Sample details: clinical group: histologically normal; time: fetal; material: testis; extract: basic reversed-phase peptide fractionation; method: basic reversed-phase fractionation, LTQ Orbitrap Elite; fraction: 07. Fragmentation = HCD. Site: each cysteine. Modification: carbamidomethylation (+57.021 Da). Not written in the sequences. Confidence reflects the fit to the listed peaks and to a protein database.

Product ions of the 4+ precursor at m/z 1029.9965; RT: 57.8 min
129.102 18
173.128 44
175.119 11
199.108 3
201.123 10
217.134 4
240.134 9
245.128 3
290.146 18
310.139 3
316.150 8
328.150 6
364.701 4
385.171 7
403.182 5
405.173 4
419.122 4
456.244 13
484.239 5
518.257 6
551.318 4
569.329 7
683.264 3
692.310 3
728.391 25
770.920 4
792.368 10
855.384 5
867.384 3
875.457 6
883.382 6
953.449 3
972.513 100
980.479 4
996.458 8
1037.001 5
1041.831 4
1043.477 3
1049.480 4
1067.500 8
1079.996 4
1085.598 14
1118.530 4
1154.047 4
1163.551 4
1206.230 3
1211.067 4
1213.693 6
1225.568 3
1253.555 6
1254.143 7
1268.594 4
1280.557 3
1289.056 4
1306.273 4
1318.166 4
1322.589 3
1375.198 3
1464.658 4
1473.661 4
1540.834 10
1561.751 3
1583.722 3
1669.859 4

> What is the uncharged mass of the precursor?
Computed: 4115.957 Da. Method: (m/z − 1.00728) × 4.

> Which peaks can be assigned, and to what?
ion	m/z
a2	173.128
y1	175.119
internal PT	199.108
b2	201.123
internal PF-CO	217.134
internal PF	245.128
y2	290.146
internal EPT-H2O	310.139
b3	316.150
internal EPT	328.150
y6²⁺	364.701
b4-H2O	385.171
b4	403.182
y3	405.173
internal CEE	419.122
internal PTEK	456.244
b5-H2O	484.239
y4	518.257
internal PTEKL	569.329
y6	728.391
y13²⁺	770.920
b14²⁺	792.368
a8	855.384
y7	875.457
b8	883.382
y8	972.513
b9	996.458
y17²⁺	1037.001
b10-H2O	1049.480
b10	1067.500
b19²⁺	1079.996
y9	1085.598
y18²⁺	1118.530
y19²⁺	1154.047
y20²⁺	1211.067
y10	1213.693
b22-NH3²⁺	1280.557
b22²⁺	1289.056
y33³⁺	1306.273
b12-H2O	1322.589
y13	1540.834
b14	1583.722
y14	1669.859

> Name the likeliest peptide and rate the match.
  SIDSVEDHLAWSKDINAYNCEEPTEKLPFPIIDDR: 99%

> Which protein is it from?
Peroxiredoxin-6 (PRDX6, P30041), residues 72 to 106.

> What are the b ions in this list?
b2, b3, b4, b8, b9, b10, b14, b19 and b22.